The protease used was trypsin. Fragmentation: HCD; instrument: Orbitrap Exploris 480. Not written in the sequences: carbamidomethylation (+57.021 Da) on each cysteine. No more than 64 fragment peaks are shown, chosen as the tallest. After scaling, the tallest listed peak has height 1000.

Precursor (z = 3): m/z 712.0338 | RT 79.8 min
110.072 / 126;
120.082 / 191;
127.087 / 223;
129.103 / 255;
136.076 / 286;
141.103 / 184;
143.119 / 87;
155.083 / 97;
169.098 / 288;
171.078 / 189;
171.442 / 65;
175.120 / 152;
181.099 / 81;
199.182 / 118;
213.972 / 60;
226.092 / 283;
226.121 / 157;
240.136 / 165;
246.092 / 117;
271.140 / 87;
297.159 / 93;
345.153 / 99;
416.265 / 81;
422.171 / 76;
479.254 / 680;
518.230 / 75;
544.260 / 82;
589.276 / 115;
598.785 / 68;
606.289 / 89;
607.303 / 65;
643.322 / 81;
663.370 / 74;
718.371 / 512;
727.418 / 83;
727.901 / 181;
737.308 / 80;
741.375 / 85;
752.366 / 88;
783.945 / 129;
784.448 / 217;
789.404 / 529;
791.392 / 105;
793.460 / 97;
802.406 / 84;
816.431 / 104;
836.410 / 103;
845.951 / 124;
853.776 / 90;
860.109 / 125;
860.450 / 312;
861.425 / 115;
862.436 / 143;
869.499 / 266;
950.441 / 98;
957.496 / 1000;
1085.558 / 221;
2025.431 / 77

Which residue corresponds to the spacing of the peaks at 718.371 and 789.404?
They sit 71.033 apart, and that matches alanine (A) (residue mass 71.037).

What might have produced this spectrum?
SGYNLAVMNVGAPAAGMNAAVR
Confidence: 0.90

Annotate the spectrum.
y1 = 175.120 | y4 = 416.265 | y7 = 718.371 | y8 = 789.404 | y9 = 860.450 | y10 = 957.496 | y10²⁺ = 479.254 | y12 = 1085.558 | b4 = 422.171 | b6 = 606.289 | b8 = 836.410 | b9 = 950.441 | b5-NH3 = 518.230 | b6-NH3 = 589.276 | internal AP-CO = 141.103 | internal AP = 169.098 | internal GAP = 226.121 | internal APA = 240.136 | internal MN = 246.092 | internal NVG = 271.140 | internal GAPA = 297.159 | Imm-Y = 136.076

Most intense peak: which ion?
Assignment for m/z 957.496: y10, i.e. the last 10 residues (PAAGMNAAVR), charge 1+.

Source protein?
ATP-dependent 6-phosphofructokinase (PFKM, A0A803SKZ9, Anolis carolinensis), residues 467 to 488; the same sequence is also encoded elsewhere (other genes: 1).

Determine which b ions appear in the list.
b4, b6, b8 and b9.